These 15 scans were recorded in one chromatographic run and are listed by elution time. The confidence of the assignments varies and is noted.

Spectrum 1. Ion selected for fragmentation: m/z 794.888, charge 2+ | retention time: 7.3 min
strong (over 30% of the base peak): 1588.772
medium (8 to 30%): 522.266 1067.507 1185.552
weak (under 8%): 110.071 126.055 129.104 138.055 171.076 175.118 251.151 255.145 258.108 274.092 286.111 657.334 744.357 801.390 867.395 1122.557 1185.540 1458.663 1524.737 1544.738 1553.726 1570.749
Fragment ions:
  175.118 y1
  522.266 y4
  867.395 y7
  1122.557 y9
  251.151 b2
  1067.507 b9
  255.145 y2-NH3
  1458.663 y12-NH3
  1588.772 prec
  110.071 H immonium
Proposed peptide: IHTDRVTEDYSPR
Reliability: 90%
Also possible: -
Source protein: Galectin-3-binding protein (EOD39_0064, A0A444UQF0); Order not shown by the fragments: I1-H2, T3-D4, R5-V6, T7-D9, Y10-P12

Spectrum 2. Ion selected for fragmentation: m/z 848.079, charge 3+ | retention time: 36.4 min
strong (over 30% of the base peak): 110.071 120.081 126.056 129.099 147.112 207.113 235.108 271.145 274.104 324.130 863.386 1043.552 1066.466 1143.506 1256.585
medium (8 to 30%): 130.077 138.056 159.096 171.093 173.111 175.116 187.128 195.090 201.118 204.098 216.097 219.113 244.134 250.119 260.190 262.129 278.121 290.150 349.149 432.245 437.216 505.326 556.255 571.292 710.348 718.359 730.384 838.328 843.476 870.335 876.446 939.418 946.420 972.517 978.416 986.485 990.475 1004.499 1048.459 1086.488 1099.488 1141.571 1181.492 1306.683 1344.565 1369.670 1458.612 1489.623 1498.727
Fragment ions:
  147.112 y1
  876.446 y8
  1004.499 y9
  1141.571 y10
  571.292 y10^2
  235.108 b2
  730.384 y7-NH3
  986.485 y9-H2O
  207.113 a2
  110.071 H immonium
  120.081 F immonium
Proposed peptide: AYDQLSKFDFSVHQEQSGTNIK
Reliability: 60%
Also possible: -

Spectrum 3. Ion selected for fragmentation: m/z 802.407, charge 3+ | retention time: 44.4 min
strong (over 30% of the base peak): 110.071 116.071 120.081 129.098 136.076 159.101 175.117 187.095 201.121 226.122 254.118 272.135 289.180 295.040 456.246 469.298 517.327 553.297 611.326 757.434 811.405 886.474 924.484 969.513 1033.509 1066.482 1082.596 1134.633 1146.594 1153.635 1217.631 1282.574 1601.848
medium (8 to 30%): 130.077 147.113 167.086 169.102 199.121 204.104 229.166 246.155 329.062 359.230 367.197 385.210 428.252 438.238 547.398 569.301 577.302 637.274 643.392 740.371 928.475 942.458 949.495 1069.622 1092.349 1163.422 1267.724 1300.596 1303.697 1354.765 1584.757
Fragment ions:
  175.117 y1
  611.326 y5
  740.371 y6
  811.405 y7
  924.484 y8
  1134.633 y10
  201.121 b2
  136.076 Y immonium
Proposed peptide: SLEPQYSGPPQSPLLAEPQNPR
Reliability: 90%
Also possible: -
Source protein: Acrosin-binding protein (EOD39_9631, A0A662YW49); Order not shown by the fragments: S1-L2, E3-S12, P13-L14, P18-P21

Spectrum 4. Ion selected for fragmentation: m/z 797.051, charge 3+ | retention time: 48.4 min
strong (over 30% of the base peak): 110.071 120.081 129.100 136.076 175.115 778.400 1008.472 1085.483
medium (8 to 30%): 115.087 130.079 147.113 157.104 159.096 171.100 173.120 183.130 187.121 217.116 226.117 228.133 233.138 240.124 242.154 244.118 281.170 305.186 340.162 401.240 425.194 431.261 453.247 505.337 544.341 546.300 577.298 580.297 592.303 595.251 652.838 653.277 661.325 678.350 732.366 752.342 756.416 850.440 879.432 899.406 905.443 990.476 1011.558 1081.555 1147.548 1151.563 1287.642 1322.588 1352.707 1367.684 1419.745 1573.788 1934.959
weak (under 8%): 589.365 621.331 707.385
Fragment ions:
  653.277 y5
  752.342 y6
  899.406 y7
  1085.483 y9
  242.154 b2
  621.331 b5
  678.350 b6
  850.440 b8
  652.838 b12^2
  661.325 b6-NH3
  732.366 b7-NH3
  580.297 b11-NH3^2
  1287.642 b12-NH3
  110.071 H immonium
  120.081 F immonium
Proposed peptide: LQEHIGATPTQQGEFVIDC[Methylthio]TR
Reliability: 90%
Also possible: -
Source protein: Nothepsin (CTSE, A0AAD8DFN9); Order not shown by the fragments: L1-Q2, E3-I5, A7-T8, P9-Q12, G13-E14, I17-R21

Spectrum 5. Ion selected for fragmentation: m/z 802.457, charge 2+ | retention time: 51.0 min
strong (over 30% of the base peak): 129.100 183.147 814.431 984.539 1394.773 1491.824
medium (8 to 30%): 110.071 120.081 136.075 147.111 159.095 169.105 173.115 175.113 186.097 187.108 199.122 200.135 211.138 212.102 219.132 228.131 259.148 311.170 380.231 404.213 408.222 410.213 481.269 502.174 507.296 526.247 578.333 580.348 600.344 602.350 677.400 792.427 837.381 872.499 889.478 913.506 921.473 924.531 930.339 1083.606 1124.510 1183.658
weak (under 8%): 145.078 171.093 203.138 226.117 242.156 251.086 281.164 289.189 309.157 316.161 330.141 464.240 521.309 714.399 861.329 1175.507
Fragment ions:
  147.111 y1
  289.189 y3
  404.213 y4
  602.350 y6
  814.431 y8
  913.506 y9
  984.539 y10
  1083.606 y11
  521.309 b5
  183.147 a2
  309.157 int. PPN
  311.170 int. PNV
  408.222 int. PPNV
  507.296 int. PPNVV
  578.333 int. PPNVVA
  580.348 int. PNVVAV
Proposed peptide: LPPNVVAVPDVVDAAK
Reliability: 99%
Also possible: -
Order not shown by the fragments: L1-V5, P9-D10

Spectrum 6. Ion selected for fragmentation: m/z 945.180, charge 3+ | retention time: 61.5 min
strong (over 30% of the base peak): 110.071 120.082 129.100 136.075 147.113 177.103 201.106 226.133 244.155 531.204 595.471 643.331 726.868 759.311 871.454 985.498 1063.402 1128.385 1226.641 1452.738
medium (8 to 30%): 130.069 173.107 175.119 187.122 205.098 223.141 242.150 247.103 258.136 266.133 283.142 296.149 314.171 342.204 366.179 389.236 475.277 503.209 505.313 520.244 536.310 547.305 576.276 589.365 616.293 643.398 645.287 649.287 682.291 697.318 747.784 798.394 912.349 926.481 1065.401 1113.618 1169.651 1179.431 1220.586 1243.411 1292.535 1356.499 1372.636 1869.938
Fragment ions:
  175.119 y1
  871.454 y7
  985.498 y8
  1226.641 y11
  1452.738 y13
  726.868 y13^2
  342.204 b3
  242.150 int. GAL
Proposed peptide: ILDLSNNKLEKLPEGALNDLPELER
Reliability: 90%
Also possible: -
Order not shown by the fragments: I1-D3, L4-L12, P13-E14, G15-L17, D19-E24

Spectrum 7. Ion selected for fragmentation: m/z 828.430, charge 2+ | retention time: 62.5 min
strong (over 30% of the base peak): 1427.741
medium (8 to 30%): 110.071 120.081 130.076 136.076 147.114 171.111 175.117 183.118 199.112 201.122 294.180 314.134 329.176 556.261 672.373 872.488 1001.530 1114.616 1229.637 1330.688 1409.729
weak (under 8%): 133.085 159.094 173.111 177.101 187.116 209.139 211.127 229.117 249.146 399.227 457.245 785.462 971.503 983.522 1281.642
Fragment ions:
  147.114 y1
  294.180 y2
  457.245 y3
  672.373 y5
  785.462 y6
  872.488 y7
  1001.530 y8
  1114.616 y9
  1229.637 y10
  1330.688 y11
  1427.741 y12
  229.117 b2
  983.522 y8-H2O
  1409.729 y12-H2O
  201.122 a2
  314.134 int. PTD
  556.261 int. PTDLE
  120.081 F immonium
  136.076 Y immonium
Proposed peptide: EVPTDLESLSKYFK
Reliability: 99%
Also possible: -
Order not shown by the fragments: E1-V2, S10-K11

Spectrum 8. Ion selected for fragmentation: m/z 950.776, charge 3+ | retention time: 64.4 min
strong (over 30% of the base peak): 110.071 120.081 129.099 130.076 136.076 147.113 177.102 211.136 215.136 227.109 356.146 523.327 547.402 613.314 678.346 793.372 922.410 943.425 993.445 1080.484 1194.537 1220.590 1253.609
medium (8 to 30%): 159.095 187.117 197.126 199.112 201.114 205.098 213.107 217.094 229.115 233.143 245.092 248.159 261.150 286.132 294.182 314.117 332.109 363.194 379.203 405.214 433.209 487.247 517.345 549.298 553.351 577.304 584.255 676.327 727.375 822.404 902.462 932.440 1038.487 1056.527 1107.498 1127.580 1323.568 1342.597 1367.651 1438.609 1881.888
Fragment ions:
  363.194 y3
  549.298 y5
  678.346 y6
  793.372 y7
  922.410 y8
  993.445 y9
  1080.484 y10
  1194.537 y11
  1323.568 y12
  1438.609 y13
  229.115 b2
  433.209 b4
  130.076 y2-NH3^2
  405.214 a4
  332.109 int. DES
  356.146 int. PEE
  584.255 int. PEEID
  120.081 F immonium
Proposed peptide: LDGFLSTPLPEEIDENSAEDESVSTR
Reliability: 90%
Also possible: -
Source protein: Chloride intracellular channel protein (EOD39_7928, A0A662YYJ6); Order not shown by the fragments: L1-D2, G3-F4, L5-I13, S22-V23, S24-R26

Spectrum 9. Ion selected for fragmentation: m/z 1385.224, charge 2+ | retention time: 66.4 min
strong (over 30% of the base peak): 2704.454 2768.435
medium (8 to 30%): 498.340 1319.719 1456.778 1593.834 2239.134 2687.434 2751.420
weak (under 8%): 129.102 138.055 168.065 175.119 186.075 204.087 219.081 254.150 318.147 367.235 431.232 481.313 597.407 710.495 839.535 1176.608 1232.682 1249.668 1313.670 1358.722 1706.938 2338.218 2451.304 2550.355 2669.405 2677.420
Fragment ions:
  175.119 y1
  498.340 y4
  597.407 y5
  710.495 y6
  839.535 y7
  1232.682 y10
  1319.719 y11
  1456.778 y12
  1593.834 y13
  219.081 b2
  318.147 b3
  431.232 b4
  1176.608 b11
  1313.670 b12
  481.313 y4-NH3
  254.150 b3-CH4SO
  367.235 b4-CH4SO
  1249.668 b12-CH4SO
Proposed peptide: AM[Oxidation]VLVGFSQNLHHSTYEELVPLIR
Reliability: 99%
Also possible: -
Source protein: Serum albumin 2-like (alb2, A0AAD8GI69); Order not shown by the fragments: A1-M2, V5-L11, T15-E17, P21-I23

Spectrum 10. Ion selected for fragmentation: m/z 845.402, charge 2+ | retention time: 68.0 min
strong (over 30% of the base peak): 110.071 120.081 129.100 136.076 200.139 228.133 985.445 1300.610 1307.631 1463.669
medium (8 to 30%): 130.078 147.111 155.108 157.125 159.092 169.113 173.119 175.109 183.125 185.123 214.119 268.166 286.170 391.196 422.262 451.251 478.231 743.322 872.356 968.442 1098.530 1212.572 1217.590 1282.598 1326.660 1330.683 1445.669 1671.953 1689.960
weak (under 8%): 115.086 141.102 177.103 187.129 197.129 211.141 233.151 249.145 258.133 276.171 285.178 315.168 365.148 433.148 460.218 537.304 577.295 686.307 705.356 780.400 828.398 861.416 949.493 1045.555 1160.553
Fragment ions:
  147.111 y1
  537.304 y4
  686.307 y5
  743.322 y6
  872.356 y7
  985.445 y8
  1098.530 y9
  1212.572 y10
  228.133 b2
  391.196 b3
  478.231 b4
  705.356 b6
  129.100 y1-H2O
  460.218 b4-H2O
  200.139 a2
  276.171 int. FK
  315.168 int. SNL
  120.081 F immonium
  136.076 Y immonium
Proposed peptide: NLYSNLLEGC[Methylthio]DFKK
Reliability: 99%
Also possible: -
Order not shown by the fragments: N1-L2, D11-K13

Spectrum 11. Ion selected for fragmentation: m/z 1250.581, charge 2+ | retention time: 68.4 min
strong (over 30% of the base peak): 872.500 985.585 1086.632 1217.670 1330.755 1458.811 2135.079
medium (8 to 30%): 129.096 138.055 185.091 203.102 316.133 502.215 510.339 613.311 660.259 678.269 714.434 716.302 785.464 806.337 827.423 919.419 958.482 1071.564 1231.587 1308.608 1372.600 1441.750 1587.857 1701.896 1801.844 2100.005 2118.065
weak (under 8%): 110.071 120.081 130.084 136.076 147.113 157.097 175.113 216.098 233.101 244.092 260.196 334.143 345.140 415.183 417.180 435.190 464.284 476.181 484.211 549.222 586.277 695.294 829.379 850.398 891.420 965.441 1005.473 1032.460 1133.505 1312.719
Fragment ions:
  850.398 y8
  1372.600 y12
  185.091 b2
  502.215 b5
  716.302 b7
  829.379 b8
  1308.608 y12-CH4SO
  484.211 b5-H2O
  157.097 a2
  120.081 F immonium
Proposed peptide: SPTTDVDIDIAFLM[Oxidation]DSSESTSPR
Reliability: 90%
Also possible: -
Source protein: Collagen alpha-3(VI) chain (EOD39_2079, A0A444U4C8); Order not shown by the fragments: S1-P2, T3-D5, V6-D7, D9-A11, F12-D15, S16-R23

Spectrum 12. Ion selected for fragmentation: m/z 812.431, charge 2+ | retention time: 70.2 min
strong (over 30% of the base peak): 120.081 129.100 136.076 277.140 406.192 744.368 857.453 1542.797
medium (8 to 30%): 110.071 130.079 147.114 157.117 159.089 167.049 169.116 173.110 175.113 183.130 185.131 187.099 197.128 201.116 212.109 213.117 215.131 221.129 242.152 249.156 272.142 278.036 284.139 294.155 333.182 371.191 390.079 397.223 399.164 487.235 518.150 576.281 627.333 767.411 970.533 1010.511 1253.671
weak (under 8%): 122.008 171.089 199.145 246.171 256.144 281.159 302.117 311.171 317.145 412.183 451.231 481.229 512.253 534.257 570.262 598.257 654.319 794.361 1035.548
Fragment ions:
  147.114 y1
  576.281 y4
  744.368 y6
  857.453 y7
  970.533 y8
  1253.671 y10
  627.333 y10^2
  371.191 b4
  654.319 b6
  767.411 b7
  129.100 a2
  397.223 int. PWI
  399.164 int. DPW
  412.183 int. PADQ
  512.253 int. DPWI
  159.089 W immonium
Proposed peptide: VGVDPWIIPADQWK
Reliability: 90%
Also possible: -
Order not shown by the fragments: V1-D4, P5-W6, P9-A10, D11-W13

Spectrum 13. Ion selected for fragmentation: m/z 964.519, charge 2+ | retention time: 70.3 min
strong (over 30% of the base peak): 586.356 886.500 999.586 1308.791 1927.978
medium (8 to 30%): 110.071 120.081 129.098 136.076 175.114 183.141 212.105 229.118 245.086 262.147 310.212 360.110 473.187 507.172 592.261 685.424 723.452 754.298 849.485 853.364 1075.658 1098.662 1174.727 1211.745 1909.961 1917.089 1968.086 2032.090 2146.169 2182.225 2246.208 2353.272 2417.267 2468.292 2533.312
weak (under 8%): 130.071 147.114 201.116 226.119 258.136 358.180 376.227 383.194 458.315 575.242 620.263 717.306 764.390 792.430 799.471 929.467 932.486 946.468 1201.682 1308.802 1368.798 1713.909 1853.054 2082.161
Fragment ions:
  458.315 y4
  849.485 y7
  1075.658 y9
  1174.727 y10
  1368.798 y12
  1713.909 y15
  754.298 b7
  853.364 b8
  110.071 H immonium
  136.076 Y immonium
Proposed peptide: VDTEDGHVIIYIDGLIR
Reliability: 90%
Also possible: -
Source protein: Alpha-2-macroglobulin-like protein 1 isoform X1 (A2ML1, A0AAD8CDQ7); Order not shown by the fragments: V1-D2, T3-D5, G6-H7, Y11-D13, G14-R17

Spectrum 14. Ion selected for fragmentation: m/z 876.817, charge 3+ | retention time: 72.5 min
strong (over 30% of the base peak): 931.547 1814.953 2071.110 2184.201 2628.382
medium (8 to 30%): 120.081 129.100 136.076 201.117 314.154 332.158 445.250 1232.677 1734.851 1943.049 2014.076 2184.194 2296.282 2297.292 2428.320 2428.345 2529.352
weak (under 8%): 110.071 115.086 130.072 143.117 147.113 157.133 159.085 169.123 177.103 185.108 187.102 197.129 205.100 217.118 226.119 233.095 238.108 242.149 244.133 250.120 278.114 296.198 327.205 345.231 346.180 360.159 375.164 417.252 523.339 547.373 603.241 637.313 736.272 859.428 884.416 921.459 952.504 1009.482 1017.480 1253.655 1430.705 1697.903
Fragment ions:
  931.547 y8
  1232.677 y11
  1814.953 y16
  1943.049 y17
  2014.076 y18
  2184.194 y20
  2297.292 y21
  2428.320 y22
  2529.352 y23
  332.158 b3
  445.250 b4
  1697.903 b16
  2071.110 b19
  314.154 b3-H2O
  417.252 a4
  205.100 int. TM-CO
  233.095 int. TM
  242.149 int. IGA
  346.180 int. TMI
  136.076 Y immonium
Proposed peptide: VTMIIGAKPWLADVSDPLYVAGRR
Reliability: 90%
Also possible: -
Order not shown by the fragments: I5-G6, P9-D13, V14-D16, P17-Y19, V20-R24

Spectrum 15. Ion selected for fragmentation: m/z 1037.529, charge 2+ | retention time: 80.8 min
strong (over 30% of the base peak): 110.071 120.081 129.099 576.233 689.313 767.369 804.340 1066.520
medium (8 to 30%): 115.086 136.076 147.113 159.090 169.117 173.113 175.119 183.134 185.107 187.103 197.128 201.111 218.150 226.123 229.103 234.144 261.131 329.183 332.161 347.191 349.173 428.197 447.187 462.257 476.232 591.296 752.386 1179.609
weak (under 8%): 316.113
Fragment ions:
  147.113 y1
  218.150 y2
  347.191 y3
  476.232 y4
  752.386 y6
  1066.520 y8
  1179.609 y9
  767.369 b7
  329.183 y3-H2O
  591.296 int. IWQY
  110.071 H immonium
  136.076 Y immonium
  159.090 W immonium
Proposed peptide: SDKDLAHKIWQYLEEAK
Reliability: 99%
Also possible: -
Order not shown by the fragments: S1-H7, W10-Q11, Y12-L13

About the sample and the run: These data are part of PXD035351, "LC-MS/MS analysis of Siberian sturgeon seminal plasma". Derived from Acipenser baerii. Sample details: material: seminal plasma; treatment: LH-RH injection. Digest: trypsin. What were the spectra measured on? Orbitrap Exploris 480.